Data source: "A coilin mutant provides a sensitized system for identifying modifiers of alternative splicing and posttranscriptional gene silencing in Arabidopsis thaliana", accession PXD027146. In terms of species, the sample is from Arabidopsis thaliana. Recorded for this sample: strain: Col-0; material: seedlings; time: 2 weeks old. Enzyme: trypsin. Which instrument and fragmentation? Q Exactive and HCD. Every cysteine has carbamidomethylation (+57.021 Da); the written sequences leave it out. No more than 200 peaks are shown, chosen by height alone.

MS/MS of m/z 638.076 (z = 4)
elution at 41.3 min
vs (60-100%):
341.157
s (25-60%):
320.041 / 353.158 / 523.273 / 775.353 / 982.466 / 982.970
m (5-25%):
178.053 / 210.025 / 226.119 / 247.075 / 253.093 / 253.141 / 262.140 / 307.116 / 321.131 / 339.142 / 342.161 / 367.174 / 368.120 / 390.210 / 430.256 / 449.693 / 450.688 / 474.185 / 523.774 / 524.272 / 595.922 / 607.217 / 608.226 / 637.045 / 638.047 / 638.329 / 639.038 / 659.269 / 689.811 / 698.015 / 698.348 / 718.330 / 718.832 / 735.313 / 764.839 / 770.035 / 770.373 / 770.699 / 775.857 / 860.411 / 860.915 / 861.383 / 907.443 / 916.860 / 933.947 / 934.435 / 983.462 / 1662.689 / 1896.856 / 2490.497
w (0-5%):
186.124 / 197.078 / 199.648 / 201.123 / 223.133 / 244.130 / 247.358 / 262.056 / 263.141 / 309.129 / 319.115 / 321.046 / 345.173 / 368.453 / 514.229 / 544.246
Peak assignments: y_4 390.210 | y_10^2 523.273 | y_10^2 13C 523.774 | y_10^2 13C2 524.272 | y_13^2 689.811 | y_20^3 698.015 | y_20^3 13C 698.348 | y_14^2 718.330 | y_14^2 13C 718.832 | y_22^3 770.035 | y_22^3 13C 770.373 | y_15^2 775.353 | y_15^2 13C 775.857 | y_17^2 860.411 | y_17^2 13C 860.915 | y_18^2 933.947 | y_19^2 982.466 | y_19^2 13C 982.970
Top hit: IKTDKPFGINGSMDLRDGVDASGR (prob. 90%)
Mods: none
Matched intensity: 36%